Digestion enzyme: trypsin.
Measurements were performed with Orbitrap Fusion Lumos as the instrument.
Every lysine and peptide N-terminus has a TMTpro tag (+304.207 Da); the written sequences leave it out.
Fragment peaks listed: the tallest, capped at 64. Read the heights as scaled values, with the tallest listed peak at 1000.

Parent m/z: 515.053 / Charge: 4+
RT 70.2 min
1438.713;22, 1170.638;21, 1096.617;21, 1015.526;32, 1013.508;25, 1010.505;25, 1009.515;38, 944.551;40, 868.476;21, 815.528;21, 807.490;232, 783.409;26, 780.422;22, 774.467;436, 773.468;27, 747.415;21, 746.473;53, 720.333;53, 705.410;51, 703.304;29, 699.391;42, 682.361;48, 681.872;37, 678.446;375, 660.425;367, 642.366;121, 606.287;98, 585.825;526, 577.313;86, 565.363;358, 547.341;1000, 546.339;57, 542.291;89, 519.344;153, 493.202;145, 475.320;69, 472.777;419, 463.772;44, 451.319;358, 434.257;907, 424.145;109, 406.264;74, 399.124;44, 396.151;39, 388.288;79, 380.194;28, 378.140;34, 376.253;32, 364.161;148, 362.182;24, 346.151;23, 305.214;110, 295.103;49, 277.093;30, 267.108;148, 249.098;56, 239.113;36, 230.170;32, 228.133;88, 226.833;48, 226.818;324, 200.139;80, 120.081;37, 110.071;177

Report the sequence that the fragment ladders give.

Precursor record: m/z 515.053 | charge 4+ | neutral mass 2056.183 Da.

y ions: C-terminus first, starting mass water plus a proton (19.018):
y1 451.319: +432.301 = K(+304.21)
y2 565.363: +114.044 = N
y3 678.446: +113.083 = L/I
y4 807.490: +129.044 = E
y5 944.551: +137.061 = H
y7 1170.638: +226.087 = possibly E + P
Step from the final y ion to the whole peptide (MH+): 886.55 = a gap (residues unknown)

Starting from a proton (1.007), the b series reads from the N-terminus:
b1 434.257: +433.250 = E with the terminal +304.21
b2 547.341: +113.084 = L/I
b3 660.425: +113.084 = L/I
b4 774.467: +114.042 = N

b 774.467 plus y 1170.638 differs from the neutral mass plus two protons by 113.09 = L/I

Putting the steps together: ELLNL[gap 226.087]HELNK. This is not a full sequence. I and L are not distinguished.

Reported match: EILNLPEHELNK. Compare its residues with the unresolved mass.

226.087: PE, 226.095 by calculation
Whole peptide: calculated 2056.181 Da, measured 2056.183.

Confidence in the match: high
Assignments: 110.071 (imm. H) | 200.139 (int. LN-CO) | 228.133 (int. LN) | 239.113 (int. EH-CO) | 249.098 (int. EH-H2O) | 267.108 (int. EH) | 305.214 (whole tag) | 346.151 (int. PEH-H2O) | 362.182 (int. HEL-H2O) | 364.161 (int. PEH) | 378.140 (int. EHE-H2O) | 380.194 (int. HEL) | 396.151 (int. EHE) | 406.264 (a1) | 434.257 (b1) | 451.319 (y1) | 463.772 (y5-H2O++) | 472.777 (y5++) | 493.202 (int. PEHE) | 519.344 (a2) | 547.341 (b2) | 565.363 (y2) | 577.313 (y7-NH3++) | 585.825 (y7++) | 606.287 (int. PEHEL) | 642.366 (y8++) | 660.425 (b3) | 678.446 (y3) | 699.391 (y9++) | 720.333 (int. PEHELN) | 746.473 (a4) | 747.415 (y10-NH3++) | 774.467 (b4) | 807.490 (y4) | 944.551 (y5) | 1096.617 (b7-NH3) | 1170.638 (y7)